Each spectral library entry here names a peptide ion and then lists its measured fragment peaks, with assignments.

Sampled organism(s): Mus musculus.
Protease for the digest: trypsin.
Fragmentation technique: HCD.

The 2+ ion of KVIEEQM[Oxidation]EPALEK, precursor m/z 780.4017
(113.415, 4.3)
(129.102, 100.0) "y1-H2O"
(129.107, 6.2)
(130.087, 6.9) "y1-NH3"
(133.072, 7.1)
(145.072, 7.4)
(147.113, 19.8) "y1"
(174.099, 8.4)
(183.149, 8.2)
(185.165, 6.1)
(197.165, 16.8)
(200.175, 4.9) "a2"
(205.104, 12.3)
(210.161, 4.9) "b2-H2O"
(217.105, 24.0)
(226.034, 8.1)
(228.171, 7.5) "b2"
(229.104, 6.7)
(240.135, 5.1)
(243.134, 5.5)
(258.145, 19.3) "y2-H2O"
(276.155, 18.8) "y2"
(277.136, 7.1)
(289.137, 32.9)
(301.137, 24.7)
(313.137, 6.8)
(313.260, 5.1) "a3"
(323.244, 5.7) "b3-H2O"
(341.254, 12.2) "b3"
(344.143, 6.1)
(349.169, 6.2)
(361.169, 25.8)
(373.169, 41.1)
(385.169, 24.0)
(389.240, 14.0) "y3"
(411.223, 5.9) "int(EPAL)"
(416.176, 4.6)
(428.176, 17.1)
(433.202, 14.4)
(440.175, 5.7)
(445.202, 30.5)
(457.201, 36.5)
(500.208, 5.6)
(517.233, 5.7)
(529.234, 20.7)
(539.217, 4.5)
(541.234, 4.4)
(557.329, 56.5) "y5"
(686.368, 4.6) "y6"
(717.429, 7.0)
(748.405, 19.6) "p-CH4SO++"
(748.906, 23.0) "p-CH4SO++ isotope"
(833.408, 6.1) "y7"
(880.447, 4.8)
(1003.477, 14.3) "b8"
(1026.501, 4.5)
(1027.506, 5.7)
(1091.513, 5.2)
(1155.552, 15.3) "y10-CH4SO"
(1171.574, 5.2) "b10"
(1219.551, 19.9) "y10"
(1268.639, 16.1) "y11-CH4SO"
(1269.642, 20.1) "y11-CH4SO isotope"
(1332.638, 15.3) "y11"
Chance of being right: 99%

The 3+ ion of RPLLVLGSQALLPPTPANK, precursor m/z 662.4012
(101.071, 9.1) "imm Q"
(102.055, 7.6)
(110.072, 6.8)
(120.081, 10.2)
(129.102, 21.6) "y1-H2O"
(130.087, 3.8) "y1-NH3"
(136.076, 12.5)
(145.061, 3.4) "int(GS)"
(147.113, 11.7) "y1"
(159.092, 3.6)
(171.113, 3.5) "int(LG)"
(173.056, 12.7)
(173.128, 2.8)
(175.119, 3.7) "b3-H2O++"
(183.149, 3.0)
(218.150, 3.2)
(244.092, 30.1)
(244.129, 2.9) "y2-NH3"
(253.098, 3.1)
(305.660, 3.7) "y6-NH3++"
(312.118, 12.9)
(315.166, 8.2) "y3-NH3"
(343.161, 21.7)
(362.702, 14.1) "y7++"
(367.162, 3.9)
(427.284, 3.3)
(429.245, 22.1) "y4"
(450.283, 3.2)
(456.245, 3.9)
(473.795, 9.7) "b9-H2O++"
(482.800, 7.4) "b9++"
(518.319, 17.4) "b10++"
(557.305, 8.0)
(578.293, 3.8) "int(PPTPAN)"
(579.398, 12.0) "b5"
(596.304, 9.8)
(627.345, 12.8) "y6"
(670.387, 7.0)
(692.481, 9.2) "b6"
(702.328, 3.6)
(703.340, 10.9)
(706.390, 6.5) "y7-H2O"
(709.362, 3.8)
(724.398, 100.0) "y7"
(745.337, 3.6)
(749.501, 7.4) "b7"
(767.331, 3.0)
(798.444, 7.2)
(815.413, 2.9)
(816.905, 3.6)
(818.526, 3.0) "b8-H2O"
(836.536, 3.4) "b8"
(837.481, 8.5) "y8"
(869.484, 30.5)
(964.593, 7.4) "b9"
(982.570, 30.4)
(1007.633, 7.3) "a10"
(1012.471, 6.6)
(1013.471, 7.9)
(1035.629, 30.3) "b10"
(1120.718, 7.9) "a11"
(1148.713, 19.7) "b11"
(1233.803, 7.9) "a12"
(1261.796, 3.6) "b12"
Chance of being right: 99%

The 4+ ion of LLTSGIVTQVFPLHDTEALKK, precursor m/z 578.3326
(101.071, 18.1) "imm Q"
(110.072, 37.8) "imm H"
(119.082, 16.5)
(120.081, 100.0) "imm F"
(129.102, 92.3) "y1-H2O"
(130.086, 22.7) "y1-NH3"
(133.086, 15.7)
(143.118, 15.4)
(147.113, 32.2) "y1"
(175.119, 13.5)
(183.113, 15.7) "int(VT-H2O)"
(183.150, 24.1)
(185.092, 39.3)
(199.181, 80.7) "a2"
(200.139, 27.2) "int(QV-CO)"
(201.123, 15.5) "int(VT)"
(204.134, 21.5)
(213.087, 24.0)
(219.149, 37.7) "int(VF-CO)"
(227.175, 31.3) "b2"
(228.098, 23.9)
(228.134, 22.0) "int(QV)"
(230.113, 54.1) "int(TQ)"
(247.144, 13.0) "int(VF)"
(258.144, 16.5) "int(SGI)"
(267.108, 13.6)
(275.207, 19.8) "y2"
(297.156, 16.9)
(328.114, 22.6)
(329.181, 31.8) "int(VTQ)"
(331.197, 25.6)
(341.181, 14.7)
(359.193, 24.9) "int(LTSG)"
(454.266, 19.2) "b5-H2O"
(471.256, 24.3) "y8++"
(472.278, 29.0) "b5"
(567.354, 23.2) "b6-H2O"
(576.323, 73.3) "y10++"
(585.362, 23.0) "b6"
(647.349, 21.0)
(649.858, 30.6) "y11++"
(650.360, 33.4) "y11++ isotope"
(689.417, 15.0) "y6"
(699.393, 17.5) "y12++"
(744.414, 13.0)
(754.911, 19.3) "y13-NH3++"
(755.411, 20.7) "y13-NH3++ isotope"
(764.356, 13.8)
(783.414, 15.9)
(804.444, 20.4) "y7"
(813.946, 16.0) "y14++"
(834.436, 18.8)
(876.475, 13.6)
(877.452, 19.6)
(879.469, 27.8)
(880.471, 29.1)
(892.529, 19.4)
(893.534, 25.7)
(929.503, 17.1)
(941.507, 44.3) "y8"
(1024.520, 15.9)
(1027.541, 13.6)
(1151.643, 66.1) "y10"
(1298.709, 16.3) "y11"
Chance of being right: 99%

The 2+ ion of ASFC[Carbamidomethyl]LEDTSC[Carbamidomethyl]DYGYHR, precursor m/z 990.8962
(113.412, 23.0)
(120.081, 79.6) "imm F"
(133.043, 27.3) "imm C(cam)"
(165.102, 24.5)
(175.119, 24.9) "y1"
(246.127, 18.5) "int(C[Carbamidomethyl]L-CO)"
(253.673, 17.0)
(274.122, 20.4) "int(C[Carbamidomethyl]L)"
(288.134, 30.5) "b3-H2O"
(312.178, 34.7) "y2"
(323.173, 20.0)
(375.167, 18.0)
(395.139, 17.3) "int(SFC[Carbamidomethyl])"
(532.263, 21.0) "y4"
(695.326, 82.2) "y5"
(974.463, 22.6)
(1057.418, 65.5) "y8"
(1158.462, 91.3) "y9"
(1273.489, 61.2) "y10"
(1402.535, 100.0) "y11"
(1515.616, 48.9) "y12"
(1516.613, 64.2) "y12 isotope"
Chance of being right: 99%